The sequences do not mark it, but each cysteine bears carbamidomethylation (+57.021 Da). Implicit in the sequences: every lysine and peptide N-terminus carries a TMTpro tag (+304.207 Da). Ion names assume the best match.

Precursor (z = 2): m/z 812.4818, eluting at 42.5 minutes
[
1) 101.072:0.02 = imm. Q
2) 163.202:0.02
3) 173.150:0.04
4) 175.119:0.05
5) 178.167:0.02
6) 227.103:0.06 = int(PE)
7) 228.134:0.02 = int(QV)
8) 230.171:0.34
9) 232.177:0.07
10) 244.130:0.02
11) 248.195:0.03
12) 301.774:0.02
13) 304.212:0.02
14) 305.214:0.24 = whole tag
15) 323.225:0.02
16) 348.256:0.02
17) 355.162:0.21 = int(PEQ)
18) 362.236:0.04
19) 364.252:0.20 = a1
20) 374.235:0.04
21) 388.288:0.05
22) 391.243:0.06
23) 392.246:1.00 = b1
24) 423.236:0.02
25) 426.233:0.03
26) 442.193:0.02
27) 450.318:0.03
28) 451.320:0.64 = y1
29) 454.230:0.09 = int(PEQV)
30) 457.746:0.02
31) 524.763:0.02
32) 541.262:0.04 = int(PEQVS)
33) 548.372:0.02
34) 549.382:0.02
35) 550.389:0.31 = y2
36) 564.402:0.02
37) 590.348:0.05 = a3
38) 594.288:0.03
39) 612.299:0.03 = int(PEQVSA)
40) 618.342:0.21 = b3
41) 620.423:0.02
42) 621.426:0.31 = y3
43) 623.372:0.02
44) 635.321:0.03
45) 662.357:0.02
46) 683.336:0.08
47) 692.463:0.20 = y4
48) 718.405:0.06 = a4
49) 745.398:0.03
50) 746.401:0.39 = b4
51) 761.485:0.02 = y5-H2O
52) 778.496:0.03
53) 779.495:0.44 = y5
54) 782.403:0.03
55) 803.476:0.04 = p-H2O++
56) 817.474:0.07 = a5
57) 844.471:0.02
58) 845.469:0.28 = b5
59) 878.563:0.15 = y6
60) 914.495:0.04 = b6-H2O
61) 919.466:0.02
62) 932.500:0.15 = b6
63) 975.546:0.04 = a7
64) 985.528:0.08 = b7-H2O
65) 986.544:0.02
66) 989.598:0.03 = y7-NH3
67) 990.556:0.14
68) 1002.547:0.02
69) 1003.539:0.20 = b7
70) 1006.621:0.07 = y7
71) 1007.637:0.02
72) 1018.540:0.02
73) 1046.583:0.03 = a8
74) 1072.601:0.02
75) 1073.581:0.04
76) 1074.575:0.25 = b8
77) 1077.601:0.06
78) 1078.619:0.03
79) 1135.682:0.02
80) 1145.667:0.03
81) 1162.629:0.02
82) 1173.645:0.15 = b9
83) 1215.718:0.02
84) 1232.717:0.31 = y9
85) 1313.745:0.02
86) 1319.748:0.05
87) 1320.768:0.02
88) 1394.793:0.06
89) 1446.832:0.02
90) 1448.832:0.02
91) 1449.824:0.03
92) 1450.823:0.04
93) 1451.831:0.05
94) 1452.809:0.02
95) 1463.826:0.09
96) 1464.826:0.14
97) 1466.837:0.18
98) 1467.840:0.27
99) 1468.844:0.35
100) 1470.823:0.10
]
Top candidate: SPEQVSAAVK
Confidence: 0.99
Next best: -
Mods: only the fixed ones
Formula: C59[13C]14H124N14[15N]4O22
Theoretical neutral mass: 1622.9489 Da
Bond coverage: 8 of 9
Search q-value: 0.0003
Neutral mass: 1622.949 Da
Stretches of unproven order: P2-E3

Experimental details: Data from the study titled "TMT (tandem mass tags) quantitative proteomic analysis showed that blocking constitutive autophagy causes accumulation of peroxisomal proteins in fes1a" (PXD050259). Taxon: Arabidopsis thaliana. The study asks how autophagy contributes to acquired thermotolerance in Arabidopsis lacking the HSP70 co-chaperone FES1a. atg7 and atg7 fes1a seedlings were heat-acclimated, exposed to lethal heat stress and allowed to recover for 24 h, with unstressed seedlings as controls, in three biological replicates. Proteomes were compared by TMT quantitative proteomics. The peptides come from proteins digested with trypsin. Fragment spectra were generated by HCD and measured on Q Exactive HF.